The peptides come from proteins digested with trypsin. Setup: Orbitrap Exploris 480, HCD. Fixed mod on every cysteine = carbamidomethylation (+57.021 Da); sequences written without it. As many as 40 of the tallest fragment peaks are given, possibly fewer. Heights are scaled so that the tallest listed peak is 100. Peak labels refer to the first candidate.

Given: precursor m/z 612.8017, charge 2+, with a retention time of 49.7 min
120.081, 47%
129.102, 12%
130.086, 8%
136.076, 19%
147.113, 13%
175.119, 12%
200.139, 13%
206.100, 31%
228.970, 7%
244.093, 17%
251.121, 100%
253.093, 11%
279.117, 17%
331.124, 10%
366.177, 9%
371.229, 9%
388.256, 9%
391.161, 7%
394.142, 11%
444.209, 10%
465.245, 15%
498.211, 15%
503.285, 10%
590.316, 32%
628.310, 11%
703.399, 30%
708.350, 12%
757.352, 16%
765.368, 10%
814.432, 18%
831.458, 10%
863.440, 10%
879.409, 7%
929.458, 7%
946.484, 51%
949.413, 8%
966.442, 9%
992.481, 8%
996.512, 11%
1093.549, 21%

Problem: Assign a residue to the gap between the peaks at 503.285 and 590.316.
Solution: Observed difference: 87.031. Matching residue: serine (S). Residue mass: 87.032.

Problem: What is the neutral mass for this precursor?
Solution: From (m/z − 1.00728) × 2 we get 1223.589 Da.

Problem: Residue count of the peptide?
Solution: 10 residues in total.

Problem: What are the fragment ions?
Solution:
y_1 147.113
y_3 388.256
y_4 503.285
y_5 590.316
y_6 703.399
y_7 831.458
y_8 946.484
y_9 1093.549
b_2 279.117
b_3 394.142
y_1-H2O 129.102
y_1-NH3 130.086
y_3-NH3 371.229
y_7-NH3 814.432
y_8-NH3 929.458
a_2 251.121
int(DQ) 244.093
int(SDQ) 331.124
int(FDQ) 391.161
int(DQLS) 444.209
imm F 120.081

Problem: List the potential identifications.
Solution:
* MFDQLSDQLK: almost certain, 99%